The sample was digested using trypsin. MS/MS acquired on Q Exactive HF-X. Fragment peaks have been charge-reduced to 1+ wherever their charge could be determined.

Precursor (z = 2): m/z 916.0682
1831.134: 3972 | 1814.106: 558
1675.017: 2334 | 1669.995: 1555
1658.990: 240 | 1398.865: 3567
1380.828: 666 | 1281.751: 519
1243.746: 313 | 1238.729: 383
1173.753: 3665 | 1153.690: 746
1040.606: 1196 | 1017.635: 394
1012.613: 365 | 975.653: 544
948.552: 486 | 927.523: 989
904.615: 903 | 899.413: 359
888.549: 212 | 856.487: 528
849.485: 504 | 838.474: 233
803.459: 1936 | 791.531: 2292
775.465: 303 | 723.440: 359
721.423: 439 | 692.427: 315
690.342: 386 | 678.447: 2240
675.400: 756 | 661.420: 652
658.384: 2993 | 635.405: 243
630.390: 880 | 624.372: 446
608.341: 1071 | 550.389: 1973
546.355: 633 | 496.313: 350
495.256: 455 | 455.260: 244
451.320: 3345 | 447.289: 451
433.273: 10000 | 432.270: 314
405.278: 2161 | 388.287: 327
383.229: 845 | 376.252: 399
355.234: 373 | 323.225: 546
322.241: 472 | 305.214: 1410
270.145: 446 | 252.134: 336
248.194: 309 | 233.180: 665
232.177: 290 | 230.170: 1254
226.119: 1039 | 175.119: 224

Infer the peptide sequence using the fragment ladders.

The precursor ion at m/z 916.0682 carries charge 2+, so its neutral mass is 1830.122 Da.

Here is the y series, read from the C-terminus and starting from water plus a proton (19.018):
y1 451.320: +432.302 = K(+304.21)
y2 550.389: +99.069 = V
y3 678.447: +128.058 = Q
y4 791.531: +113.084 = L/I
y5 904.615: +113.084 = L/I
y6 975.653: +71.038 = A
y8 1173.753: +198.100 = a gap (could be P + T, in either order)
y10 1398.865: +225.112 = a gap (could be P + Q, in either order)
Going from the last y ion to the whole peptide (MH+): 432.26 = Q with the terminal +304.21

b ladder as read from the N-terminus, with a proton (1.007) as the base:
b1 433.273: +432.266 = Q with the terminal +304.21
b3 658.384: +225.111 = a gap (could be P + Q, in either order)
b5 856.487: +198.103 = a gap (could be P + T, in either order)
b6 927.523: +71.036 = A
b7 1040.606: +113.083 = L/I
b8 1153.690: +113.084 = L/I
b9 1281.751: +128.061 = Q
b10 1380.828: +99.077 = V
Subtracting water and the last b ion from MH+: 432.29 = K(+304.21)

Combined: (tmtpro)-Q<gap 225.111><gap 198.103>ALLQVK(tmtpro). These steps give only the mass of each gap. Read L as L or I.

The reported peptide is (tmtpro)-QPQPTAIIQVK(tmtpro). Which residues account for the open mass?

225.111: PQ, 225.111 by calculation
198.103: PT, 198.100 by calculation
The peptide's calculated mass is 1830.122 Da.

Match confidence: almost certain
Identified fragments: 433.273 is b1; 1831.134 is precursor; 1173.753 is y8; 1398.865 is y10; 451.320 is y1; 658.384 is b3; 791.531 is y4; 678.447 is y3; 405.278 is a1; 550.389 is y2; 305.214 is intact tag; 1040.606 is b7; 608.341 is internal-PQPTAI; 226.119 is internal-PQ; 927.523 is b6; 904.615 is y5; 630.390 is a3; 383.229 is internal-PTAI; 1153.690 is b8; 1380.828 is b10; 661.420 is y3-NH3; 975.653 is y6; 856.487 is b5; 1281.751 is b9; 495.256 is internal-PQPTA; 270.145 is internal-PTA; 624.372 is internal-PTAIIQ; 355.234 is internal-IIQ; 1012.613 is a7; 496.313 is internal-PTAII; 252.134 is internal-PTA-H2O; 838.474 is b5-H2O